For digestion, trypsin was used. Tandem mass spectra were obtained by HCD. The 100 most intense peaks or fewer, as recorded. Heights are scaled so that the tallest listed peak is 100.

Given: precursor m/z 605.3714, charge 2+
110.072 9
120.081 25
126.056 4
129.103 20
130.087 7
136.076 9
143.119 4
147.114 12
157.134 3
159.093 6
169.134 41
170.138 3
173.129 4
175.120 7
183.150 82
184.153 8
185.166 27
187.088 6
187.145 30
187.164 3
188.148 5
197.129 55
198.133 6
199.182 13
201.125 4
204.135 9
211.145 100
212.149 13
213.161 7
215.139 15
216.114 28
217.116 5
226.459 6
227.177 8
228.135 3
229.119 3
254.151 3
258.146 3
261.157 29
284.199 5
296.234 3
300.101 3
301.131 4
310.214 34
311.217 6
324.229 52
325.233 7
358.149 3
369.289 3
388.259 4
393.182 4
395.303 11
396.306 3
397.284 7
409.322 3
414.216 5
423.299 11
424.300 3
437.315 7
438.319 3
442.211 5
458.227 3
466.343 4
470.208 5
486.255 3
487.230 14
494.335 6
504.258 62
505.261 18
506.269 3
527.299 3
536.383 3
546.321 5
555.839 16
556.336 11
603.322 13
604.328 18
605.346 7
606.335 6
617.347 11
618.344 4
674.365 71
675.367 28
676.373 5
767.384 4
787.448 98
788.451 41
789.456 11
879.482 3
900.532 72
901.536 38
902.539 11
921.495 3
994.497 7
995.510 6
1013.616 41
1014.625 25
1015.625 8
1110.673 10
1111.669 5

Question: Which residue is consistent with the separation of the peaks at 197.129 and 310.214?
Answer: Peak-to-peak difference 113.085; matches leucine or isoleucine (L/I), residue mass 113.084.

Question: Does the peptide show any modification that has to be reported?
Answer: No, there is none to report.

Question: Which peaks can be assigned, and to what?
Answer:
159.093 → imm(W)
169.134 → a2
170.138 → a2 isotope
183.150 → int(PL-CO)
184.153 → int(PL-CO) isotope
197.129 → b2
198.133 → b2 isotope
199.182 → int(LI-CO)
204.135 → y2
211.145 → int(PL)
212.149 → int(PL) isotope
227.177 → int(LI)
261.157 → y3
284.199 → int(ILG)
301.131 → int(WGG)
310.214 → b3
311.217 → b3 isotope
324.229 → int(PLI)
325.233 → int(PLI) isotope
395.303 → a4
396.306 → a4 isotope
397.284 → int(LILG)
414.216 → int(GIWG)
423.299 → b4
424.300 → b4 isotope
437.315 → int(PLIL)
438.319 → int(PLIL) isotope
487.230 → y5-NH3
494.335 → int(PLILG)
504.258 → y5
505.261 → y5 isotope
506.269 → y5 2nd isotope
536.383 → b5
555.839 → y11^2+
617.347 → y6
674.365 → y7
675.367 → y7 isotope
676.373 → y7 2nd isotope
787.448 → y8
788.451 → y8 isotope
789.456 → y8 2nd isotope
900.532 → y9
901.536 → y9 isotope
902.539 → y9 2nd isotope
1013.616 → y10
1014.625 → y10 isotope
1015.625 → y10 2nd isotope
1110.673 → y11
1111.669 → y11 isotope

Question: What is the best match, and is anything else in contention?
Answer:
#1 VPLILGIWGGKG: 99%

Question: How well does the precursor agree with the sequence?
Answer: m/z (calc) = 605.3713; error = +0.1 ppm.